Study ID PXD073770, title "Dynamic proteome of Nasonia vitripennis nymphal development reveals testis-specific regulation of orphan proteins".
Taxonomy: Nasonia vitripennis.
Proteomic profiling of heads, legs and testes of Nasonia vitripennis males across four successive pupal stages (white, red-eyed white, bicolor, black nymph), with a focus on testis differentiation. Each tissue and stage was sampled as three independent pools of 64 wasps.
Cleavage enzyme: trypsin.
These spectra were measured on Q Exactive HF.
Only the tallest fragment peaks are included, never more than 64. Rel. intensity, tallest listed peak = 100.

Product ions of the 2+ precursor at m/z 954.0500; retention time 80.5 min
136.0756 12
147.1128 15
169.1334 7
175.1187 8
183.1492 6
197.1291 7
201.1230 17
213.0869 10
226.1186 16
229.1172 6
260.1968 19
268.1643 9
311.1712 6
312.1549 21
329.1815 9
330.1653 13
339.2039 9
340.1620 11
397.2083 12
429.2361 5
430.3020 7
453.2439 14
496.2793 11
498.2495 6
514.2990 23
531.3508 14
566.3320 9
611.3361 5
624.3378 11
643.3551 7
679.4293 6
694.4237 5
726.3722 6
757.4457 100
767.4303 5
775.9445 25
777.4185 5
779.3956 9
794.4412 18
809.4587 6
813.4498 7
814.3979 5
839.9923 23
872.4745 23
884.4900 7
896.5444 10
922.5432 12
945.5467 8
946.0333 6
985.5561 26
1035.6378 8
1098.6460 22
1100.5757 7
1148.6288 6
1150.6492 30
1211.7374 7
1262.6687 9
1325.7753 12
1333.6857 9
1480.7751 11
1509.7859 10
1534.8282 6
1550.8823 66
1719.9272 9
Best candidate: DIKPQNLLLDPETGILK - 0.99
Elemental formula: C86H147N21O27; Mass error: +4.1 ppm; Matched intensity: 63%; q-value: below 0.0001; Protein's organism: Nasonia vitripennis; Observed mass: 1906.085 Da; Order taken from the database: P4-Q5, P11-E12
Labelled peaks:
136.0756 12 ?
147.1128 15 y1
169.1334 7 ?
175.1187 8 ?
183.1492 6 ?
197.1291 7 ?
201.1230 17 a2
213.0869 10 DP internal
226.1186 16 PQ internal
229.1172 6 b2
260.1968 19 y2
268.1643 9 ?
311.1712 6 ?
312.1549 21 ?
329.1815 9 ?
330.1653 13 ?
339.2039 9 b3-H2O
340.1620 11 PQN internal
397.2083 12 ?
429.2361 5 ?
430.3020 7 y4
453.2439 14 PQNL internal
496.2793 11 ?
498.2495 6 ?
514.2990 23 ?
531.3508 14 y5
566.3320 9 PQNLL internal
611.3361 5 ?
624.3378 11 ?
643.3551 7 ?
679.4293 6 ?
694.4237 5 ?
726.3722 6 ?
757.4457 100 y7
767.4303 5 y14-NH3++
775.9445 25 y14++
777.4185 5 ?
779.3956 9 ?
794.4412 18 ?
809.4587 6 b7
813.4498 7 ?
814.3979 5 ?
839.9923 23 y15++
872.4745 23 y8
884.4900 7 ?
896.5444 10 y16++
922.5432 12 b8
945.5467 8 precursor-NH3++
946.0333 6 ?
985.5561 26 y9
1035.6378 8 b9
1098.6460 22 y10
1100.5757 7 ?
1148.6288 6 ?
1150.6492 30 b10
1211.7374 7 y11
1262.6687 9 ?
1325.7753 12 y12
1333.6857 9 ?
1480.7751 11 ?
1509.7859 10 ?
1534.8282 6 b14
1550.8823 66 y14
1719.9272 9 ?